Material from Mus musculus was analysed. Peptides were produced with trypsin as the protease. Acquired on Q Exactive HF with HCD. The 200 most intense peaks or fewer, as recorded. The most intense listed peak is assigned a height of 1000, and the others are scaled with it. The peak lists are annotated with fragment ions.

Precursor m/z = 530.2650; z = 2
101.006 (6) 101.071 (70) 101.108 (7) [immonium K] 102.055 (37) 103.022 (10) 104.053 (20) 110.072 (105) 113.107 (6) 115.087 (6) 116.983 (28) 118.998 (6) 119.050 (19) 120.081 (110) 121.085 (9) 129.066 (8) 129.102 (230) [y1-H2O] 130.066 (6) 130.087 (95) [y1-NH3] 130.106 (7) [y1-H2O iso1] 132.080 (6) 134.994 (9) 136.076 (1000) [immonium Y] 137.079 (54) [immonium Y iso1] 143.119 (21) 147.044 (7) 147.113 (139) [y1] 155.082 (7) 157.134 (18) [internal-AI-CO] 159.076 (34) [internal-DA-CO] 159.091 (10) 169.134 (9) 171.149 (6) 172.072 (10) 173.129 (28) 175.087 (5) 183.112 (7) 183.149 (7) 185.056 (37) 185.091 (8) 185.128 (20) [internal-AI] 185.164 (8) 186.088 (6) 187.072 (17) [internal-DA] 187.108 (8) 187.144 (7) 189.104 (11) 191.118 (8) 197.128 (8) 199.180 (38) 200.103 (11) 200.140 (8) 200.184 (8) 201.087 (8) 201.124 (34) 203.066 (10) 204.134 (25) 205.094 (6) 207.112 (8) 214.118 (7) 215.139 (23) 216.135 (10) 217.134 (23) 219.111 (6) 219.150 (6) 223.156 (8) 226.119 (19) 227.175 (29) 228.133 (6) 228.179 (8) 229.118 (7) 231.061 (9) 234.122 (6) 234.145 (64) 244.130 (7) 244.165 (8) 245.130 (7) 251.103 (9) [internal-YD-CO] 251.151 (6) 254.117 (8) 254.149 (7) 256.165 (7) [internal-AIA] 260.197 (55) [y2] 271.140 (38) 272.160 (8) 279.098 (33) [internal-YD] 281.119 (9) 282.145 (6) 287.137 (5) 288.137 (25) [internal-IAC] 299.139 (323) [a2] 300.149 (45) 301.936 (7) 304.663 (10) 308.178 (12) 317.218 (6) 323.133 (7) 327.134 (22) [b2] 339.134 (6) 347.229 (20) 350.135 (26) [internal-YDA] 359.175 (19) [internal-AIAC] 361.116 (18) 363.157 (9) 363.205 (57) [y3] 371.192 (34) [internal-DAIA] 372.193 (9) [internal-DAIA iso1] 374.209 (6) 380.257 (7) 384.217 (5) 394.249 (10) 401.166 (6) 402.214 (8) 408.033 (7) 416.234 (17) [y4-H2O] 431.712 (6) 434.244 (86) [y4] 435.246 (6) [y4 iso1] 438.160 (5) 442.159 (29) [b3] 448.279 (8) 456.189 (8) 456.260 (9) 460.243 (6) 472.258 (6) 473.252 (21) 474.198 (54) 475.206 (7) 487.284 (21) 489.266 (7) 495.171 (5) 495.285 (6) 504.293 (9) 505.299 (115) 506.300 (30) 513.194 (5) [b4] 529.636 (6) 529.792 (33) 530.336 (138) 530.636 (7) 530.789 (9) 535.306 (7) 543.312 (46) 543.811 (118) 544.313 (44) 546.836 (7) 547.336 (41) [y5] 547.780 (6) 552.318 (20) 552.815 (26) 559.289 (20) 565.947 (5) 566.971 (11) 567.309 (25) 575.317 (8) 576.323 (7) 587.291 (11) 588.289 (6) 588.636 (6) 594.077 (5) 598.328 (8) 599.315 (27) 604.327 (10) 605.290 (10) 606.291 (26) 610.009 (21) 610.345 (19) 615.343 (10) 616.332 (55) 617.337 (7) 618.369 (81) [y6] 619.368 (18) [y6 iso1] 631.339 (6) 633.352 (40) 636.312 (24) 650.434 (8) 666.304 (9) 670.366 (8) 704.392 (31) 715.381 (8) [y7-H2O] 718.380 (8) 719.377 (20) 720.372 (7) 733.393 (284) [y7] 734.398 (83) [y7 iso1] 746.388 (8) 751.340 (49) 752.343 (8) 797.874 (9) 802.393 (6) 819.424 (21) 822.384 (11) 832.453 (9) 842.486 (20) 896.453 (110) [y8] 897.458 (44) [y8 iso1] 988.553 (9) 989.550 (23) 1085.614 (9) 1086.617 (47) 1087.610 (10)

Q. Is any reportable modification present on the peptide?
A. Negative.

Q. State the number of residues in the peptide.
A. Peptide length = 9 residues.

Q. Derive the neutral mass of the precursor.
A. 1058.515 Da, where the mass equals 2 times (m/z − 1.00728).

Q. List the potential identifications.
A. YYDAIACLK, 99%

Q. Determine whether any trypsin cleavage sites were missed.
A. It has none.